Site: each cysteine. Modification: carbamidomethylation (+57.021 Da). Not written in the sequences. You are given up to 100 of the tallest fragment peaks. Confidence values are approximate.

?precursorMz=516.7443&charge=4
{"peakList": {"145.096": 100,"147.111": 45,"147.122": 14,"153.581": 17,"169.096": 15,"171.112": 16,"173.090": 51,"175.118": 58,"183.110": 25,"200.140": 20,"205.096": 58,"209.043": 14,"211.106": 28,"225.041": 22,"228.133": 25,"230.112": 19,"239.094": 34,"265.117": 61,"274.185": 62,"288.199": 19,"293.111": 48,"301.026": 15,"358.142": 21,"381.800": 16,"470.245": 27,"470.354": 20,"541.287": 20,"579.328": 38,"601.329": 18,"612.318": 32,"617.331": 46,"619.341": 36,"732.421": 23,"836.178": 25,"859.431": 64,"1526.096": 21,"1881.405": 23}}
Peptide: YEVTNHQYAQFAAATGHR
Est. probability: 0.90
Lower-ranked matches: none close
Monoisotopic mass: 2062.9609 Da; Intensity explained: 21%; Precursor neutral mass: 2062.948 Da
Ion assignments:
265.117,a2
175.118,y1
293.111,b2
612.318,y6
470.245,y4
230.112,internal-ATG

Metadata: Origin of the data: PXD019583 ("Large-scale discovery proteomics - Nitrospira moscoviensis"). In terms of species, the sample is from Nitrospira moscoviensis. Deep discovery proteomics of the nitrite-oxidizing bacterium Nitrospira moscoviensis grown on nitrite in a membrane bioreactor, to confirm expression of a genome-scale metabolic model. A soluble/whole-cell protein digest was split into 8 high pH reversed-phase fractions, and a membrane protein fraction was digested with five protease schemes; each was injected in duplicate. The sample: run type: fraction series; strain: M-1; genome: NZ_CP011801.1; material: cells; medium: NOB mineral salts medium with nitrite; setting: membrane bioreactor, steady state; extract: soluble protein fraction, high pH reversed-phase fractionated; fraction: high pH fraction 5. The digest was prepared with trypsin. The instrument in this experiment was Q Exactive.